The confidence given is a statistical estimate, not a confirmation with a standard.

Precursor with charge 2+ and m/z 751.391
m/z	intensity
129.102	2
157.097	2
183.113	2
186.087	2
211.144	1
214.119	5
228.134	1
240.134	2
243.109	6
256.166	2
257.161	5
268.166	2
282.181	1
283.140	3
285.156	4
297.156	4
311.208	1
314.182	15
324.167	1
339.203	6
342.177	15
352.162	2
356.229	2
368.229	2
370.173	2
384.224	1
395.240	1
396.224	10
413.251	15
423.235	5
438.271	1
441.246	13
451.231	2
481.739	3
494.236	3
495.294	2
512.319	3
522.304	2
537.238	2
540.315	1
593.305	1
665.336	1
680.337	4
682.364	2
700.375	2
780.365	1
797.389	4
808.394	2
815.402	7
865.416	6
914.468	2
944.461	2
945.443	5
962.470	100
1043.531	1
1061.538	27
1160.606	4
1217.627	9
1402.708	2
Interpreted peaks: a2 at 129.102, b2 at 157.097, int GQ at 186.087, b3 at 214.119, int AGV at 228.134, int GGAG at 243.109, int GVV at 256.166, a4 at 257.161, int PGQ at 283.140, b4 at 285.156, a5 at 314.182, b5-H2O at 324.167, b5 at 342.177, int PGQS at 370.173, a6 at 413.251, b6-H2O at 423.235, b6 at 441.246, y9^2+ at 481.739, y4 at 494.236, a7 at 512.319, b7-H2O at 522.304, b7 at 540.315, y5 at 593.305, y6 at 680.337, y7 at 808.394, y8 at 865.416, y9-H2O at 944.461, y9-NH3 at 945.443, y9 at 962.470, y10-H2O at 1043.531, y10 at 1061.538, y11 at 1160.606, y12 at 1217.627, y15 at 1402.708
Proposed peptide: VGGAGVVPGQSVGRDF
Conf.: 99%
Not ruled out: none
Modified residues: none | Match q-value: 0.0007 | From protein: Probable isocitrate dehydrogenase [NAD] subunit beta, mitochondrial (idhb-1, Q93353) | Residues: 282-297 | Taxon: Caenorhabditis elegans | Measured neutral mass: 1500.767 Da | Residues the ladder does not order: G13-F16

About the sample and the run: This sample is of Caenorhabditis elegans origin. Experimental condition: strain: syp-4::ha(ie29); gfp::cosa-1(meIs8); genotype: HA-tagged SYP-4, GFP-tagged COSA-1; material: meiotic nuclei from germline; time: young adult (48 hours after L1); medium: peptone-enriched nematode growth medium with E. coli OP50; treatment: bait: anti-HA antibody (SYP-4::HA); extract: anti-HA immunoprecipitation, in-gel digestion. The proteins had been digested by chymotrypsin.